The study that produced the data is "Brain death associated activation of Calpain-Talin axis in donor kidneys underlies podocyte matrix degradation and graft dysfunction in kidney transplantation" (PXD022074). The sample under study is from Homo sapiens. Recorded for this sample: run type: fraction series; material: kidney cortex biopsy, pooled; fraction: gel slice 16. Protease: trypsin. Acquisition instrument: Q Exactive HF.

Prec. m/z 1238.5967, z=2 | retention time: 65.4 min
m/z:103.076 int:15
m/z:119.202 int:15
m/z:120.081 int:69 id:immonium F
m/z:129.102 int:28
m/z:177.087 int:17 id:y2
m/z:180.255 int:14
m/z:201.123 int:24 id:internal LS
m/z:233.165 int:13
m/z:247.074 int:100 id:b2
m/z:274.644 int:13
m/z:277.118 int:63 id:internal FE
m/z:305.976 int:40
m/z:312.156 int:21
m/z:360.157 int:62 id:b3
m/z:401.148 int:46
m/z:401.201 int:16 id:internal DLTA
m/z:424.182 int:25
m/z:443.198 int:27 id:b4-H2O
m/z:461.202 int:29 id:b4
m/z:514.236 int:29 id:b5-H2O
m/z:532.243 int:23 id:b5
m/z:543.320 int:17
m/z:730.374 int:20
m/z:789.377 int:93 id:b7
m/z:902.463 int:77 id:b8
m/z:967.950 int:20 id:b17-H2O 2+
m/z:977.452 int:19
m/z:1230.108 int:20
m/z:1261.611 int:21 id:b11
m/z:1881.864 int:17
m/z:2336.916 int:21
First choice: MDLTAKELTEEKESAFEFLSSA
Estimated probability: 0.90
Runners-up: none close
Mods: none | Elemental formula: C108H170N24O40S | Theoretical neutral mass: 2475.1727 Da | Precursor mass error: +2.5 ppm | Explained intensity: 66% | Bond coverage: 8 of 21 | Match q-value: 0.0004 | Protein's organism: Homo sapiens | Stretches of unproven order: M1-D2, K6-E7, T9-E11, K12-S20, S21-A22